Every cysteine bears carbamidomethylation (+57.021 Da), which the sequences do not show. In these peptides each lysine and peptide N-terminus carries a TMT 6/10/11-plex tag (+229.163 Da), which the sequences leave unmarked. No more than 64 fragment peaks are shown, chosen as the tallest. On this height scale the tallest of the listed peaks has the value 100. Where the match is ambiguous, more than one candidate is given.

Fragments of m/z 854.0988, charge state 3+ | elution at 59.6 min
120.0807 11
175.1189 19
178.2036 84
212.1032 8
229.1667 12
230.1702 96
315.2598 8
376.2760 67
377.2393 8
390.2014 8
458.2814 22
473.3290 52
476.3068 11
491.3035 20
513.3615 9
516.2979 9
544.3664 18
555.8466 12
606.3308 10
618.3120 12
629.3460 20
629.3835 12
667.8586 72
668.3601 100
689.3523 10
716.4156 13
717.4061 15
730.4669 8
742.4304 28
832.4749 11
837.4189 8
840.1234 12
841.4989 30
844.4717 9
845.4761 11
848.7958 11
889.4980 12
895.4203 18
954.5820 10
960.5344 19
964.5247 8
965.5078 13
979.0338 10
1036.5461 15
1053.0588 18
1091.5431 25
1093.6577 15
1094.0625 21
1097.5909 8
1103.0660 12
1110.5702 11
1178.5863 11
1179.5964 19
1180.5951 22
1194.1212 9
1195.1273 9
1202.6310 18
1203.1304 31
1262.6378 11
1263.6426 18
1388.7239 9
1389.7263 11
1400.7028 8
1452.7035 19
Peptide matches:
#1 FVLQDGAHHM[+15.9949]VDSNEISFIR - 90%
Mods: oxidation on M10
Calculated monoisotopic mass: 2559.2743 Da
Intensity explained: 20%
Cleavages seen: 9 of 19
From protein: Elongation factor G, mitochondrial (Gfm1, Q8K0D5)
Protein positions: 609-628
Neutral mass: 2559.275 Da
Peak labels:
120.0807 11 immonium F
175.1189 19 y1
178.2036 84 unknown
212.1032 8 unknown
229.1667 12 unknown
230.1702 96 whole tag
315.2598 8 unknown
376.2760 67 unknown
377.2393 8 b1
390.2014 8 unknown
458.2814 22 unknown
473.3290 52 unknown
476.3068 11 b2
491.3035 20 unknown
513.3615 9 unknown
516.2979 9 unknown
544.3664 18 unknown
555.8466 12 unknown
606.3308 10 unknown
618.3120 12 unknown
629.3460 20 unknown
629.3835 12 unknown
667.8586 72 unknown
668.3601 100 unknown
689.3523 10 unknown
716.4156 13 unknown
717.4061 15 unknown
730.4669 8 unknown
742.4304 28 unknown
832.4749 11 b5
837.4189 8 unknown
840.1234 12 unknown
841.4989 30 unknown
844.4717 9 unknown
845.4761 11 unknown
848.7958 11 unknown
889.4980 12 b6
895.4203 18 unknown
954.5820 10 unknown
960.5344 19 b7
964.5247 8 unknown
965.5078 13 y8
979.0338 10 unknown
1036.5461 15 unknown
1053.0588 18 unknown
1091.5431 25 unknown
1093.6577 15 unknown
1094.0625 21 unknown
1097.5909 8 b8
1103.0660 12 unknown
1110.5702 11 unknown
1178.5863 11 unknown
1179.5964 19 y10
1180.5951 22 y10 isotope
1194.1212 9 unknown
1195.1273 9 unknown
1202.6310 18 unknown
1203.1304 31 unknown
1262.6378 11 y11-CH4SO
1263.6426 18 unknown
1388.7239 9 unknown
1389.7263 11 unknown
1400.7028 8 unknown
1452.7035 19 unknown
Probable co-eluting peptide: IDGNLVIRPYTPVSSDDDK (3+), giving y1 376.2760, b2 458.2814, y2 491.3035, y3 606.3308, b4 629.3460, b5 742.4304, b6 841.4989, y6 895.4203, b7 954.5820, y8 1091.5431, y11 1452.7035

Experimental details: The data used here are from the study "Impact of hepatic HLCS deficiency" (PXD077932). Taxon: Mus musculus. Peptides were generated by digestion with trypsin. Instrument: Orbitrap Fusion Lumos, HCD.